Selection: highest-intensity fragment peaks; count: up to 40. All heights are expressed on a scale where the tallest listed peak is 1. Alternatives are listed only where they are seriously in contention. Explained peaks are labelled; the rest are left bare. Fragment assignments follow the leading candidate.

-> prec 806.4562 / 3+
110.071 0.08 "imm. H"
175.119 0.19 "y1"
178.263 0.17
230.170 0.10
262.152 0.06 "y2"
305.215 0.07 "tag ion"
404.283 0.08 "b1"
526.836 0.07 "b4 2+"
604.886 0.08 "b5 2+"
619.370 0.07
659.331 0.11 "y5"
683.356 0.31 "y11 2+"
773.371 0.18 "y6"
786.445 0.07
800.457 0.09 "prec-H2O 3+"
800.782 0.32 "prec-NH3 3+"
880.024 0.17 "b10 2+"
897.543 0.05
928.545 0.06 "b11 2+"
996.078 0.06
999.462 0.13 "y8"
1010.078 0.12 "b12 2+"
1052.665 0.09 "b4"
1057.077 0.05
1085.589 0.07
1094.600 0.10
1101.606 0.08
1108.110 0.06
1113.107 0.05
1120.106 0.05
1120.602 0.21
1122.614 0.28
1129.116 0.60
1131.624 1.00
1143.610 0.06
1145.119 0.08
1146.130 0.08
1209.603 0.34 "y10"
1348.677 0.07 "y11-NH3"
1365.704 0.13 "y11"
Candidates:
#1 (+304.21)-VK(+304.21)TDRPLPENPYHSR - 0.99
Mods: a TMTpro tag on the N-terminus and a TMTpro tag on K2
Elemental formula: C95[13C]14H175N27[15N]4O30
Monoisotopic mass: 2416.3472 Da
Precursor mass error: -0.2 ppm
Matched intensity: 45%
Backbone bonds with an ion: 10 of 14
Source protein: NADH dehydrogenase [ubiquinone] 1 alpha subcomplex subunit 8 (Ndufa8, Q9DCJ5)
Position in protein: 131-145
Organism: Mus musculus
Observed mass: 2416.347 Da
Order not fixed by the main ion series: K2-D4, P6-L7, P8-E9

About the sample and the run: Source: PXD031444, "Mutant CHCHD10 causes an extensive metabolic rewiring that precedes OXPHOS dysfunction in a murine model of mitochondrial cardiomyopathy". organism=Mus musculus. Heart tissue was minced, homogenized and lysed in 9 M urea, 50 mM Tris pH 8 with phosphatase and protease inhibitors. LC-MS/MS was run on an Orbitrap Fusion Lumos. The sample: material: heart. Cleavage enzyme: trypsin. Instrument: Orbitrap Fusion Lumos, HCD.